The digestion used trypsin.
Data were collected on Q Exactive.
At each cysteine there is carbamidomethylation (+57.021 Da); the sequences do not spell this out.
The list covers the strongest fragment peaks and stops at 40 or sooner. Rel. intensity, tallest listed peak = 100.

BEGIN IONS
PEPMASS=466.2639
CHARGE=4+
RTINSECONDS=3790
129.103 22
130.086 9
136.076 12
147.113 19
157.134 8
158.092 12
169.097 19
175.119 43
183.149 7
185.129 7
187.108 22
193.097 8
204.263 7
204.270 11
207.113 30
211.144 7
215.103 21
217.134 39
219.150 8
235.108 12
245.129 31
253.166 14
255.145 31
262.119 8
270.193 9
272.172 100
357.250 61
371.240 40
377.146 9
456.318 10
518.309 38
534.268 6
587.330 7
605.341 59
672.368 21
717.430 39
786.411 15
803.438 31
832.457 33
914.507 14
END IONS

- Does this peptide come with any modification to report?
  None.

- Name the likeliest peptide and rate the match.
  #1 LRVTSDNKPFVSFVPR: 99%

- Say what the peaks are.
  158.092 -> y1-NH3 | 169.097 -> internal-VS-H2O | 175.119 -> y1 | 187.108 -> internal-VS | 207.113 -> internal-SF-CO | 217.134 -> internal-PF-CO | 235.108 -> internal-SF | 245.129 -> internal-PF | 253.166 -> b2-NH3 | 255.145 -> y2-NH3 | 270.193 -> b2 | 272.172 -> y2 | 371.240 -> y3 | 518.309 -> y4 | 587.330 -> y5-H2O | 605.341 -> y5 | 672.368 -> b6 | 786.411 -> b7 | 914.507 -> b8

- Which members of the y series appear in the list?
  y1, y2, y3, y4 and y5.

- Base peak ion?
  The annotation at m/z 272.172 is y2, which stands for the last 2 residues (PR), charge 1+.